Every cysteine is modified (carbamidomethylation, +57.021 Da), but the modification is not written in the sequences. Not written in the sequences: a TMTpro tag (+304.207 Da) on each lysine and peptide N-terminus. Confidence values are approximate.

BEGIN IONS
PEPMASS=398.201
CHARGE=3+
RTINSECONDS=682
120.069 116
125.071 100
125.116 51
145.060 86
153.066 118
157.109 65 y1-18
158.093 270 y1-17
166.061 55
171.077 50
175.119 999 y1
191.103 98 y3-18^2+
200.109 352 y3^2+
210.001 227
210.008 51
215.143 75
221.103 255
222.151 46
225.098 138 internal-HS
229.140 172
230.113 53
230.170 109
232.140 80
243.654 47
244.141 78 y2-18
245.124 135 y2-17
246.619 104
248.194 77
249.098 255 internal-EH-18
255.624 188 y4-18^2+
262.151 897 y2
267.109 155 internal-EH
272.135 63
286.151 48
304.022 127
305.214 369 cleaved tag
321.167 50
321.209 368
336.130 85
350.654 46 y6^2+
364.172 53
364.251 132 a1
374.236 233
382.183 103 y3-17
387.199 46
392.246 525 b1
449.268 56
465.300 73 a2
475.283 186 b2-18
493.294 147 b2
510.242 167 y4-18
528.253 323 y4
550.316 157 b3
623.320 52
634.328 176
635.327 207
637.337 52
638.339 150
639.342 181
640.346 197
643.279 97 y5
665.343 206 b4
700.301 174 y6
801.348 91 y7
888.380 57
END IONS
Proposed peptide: STGDEHSR (99%)
Modified residues: only the fixed ones; Chemical formula: C41[13C]7H78N14[15N]2O19; Calculated monoisotopic mass: 1191.5805 Da; Backbone bonds with an ion: 7 of 7; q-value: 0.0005; Cleavage: one end was not made by the enzyme

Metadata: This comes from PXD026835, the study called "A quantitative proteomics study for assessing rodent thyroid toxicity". Sample origin: Rattus norvegicus. Experimental condition: strain: Wistar (RjHan:WI), male; material: liver; fraction: 2. Digestion enzyme: trypsin. Fragment spectra were generated by HCD and measured on Q Exactive HF.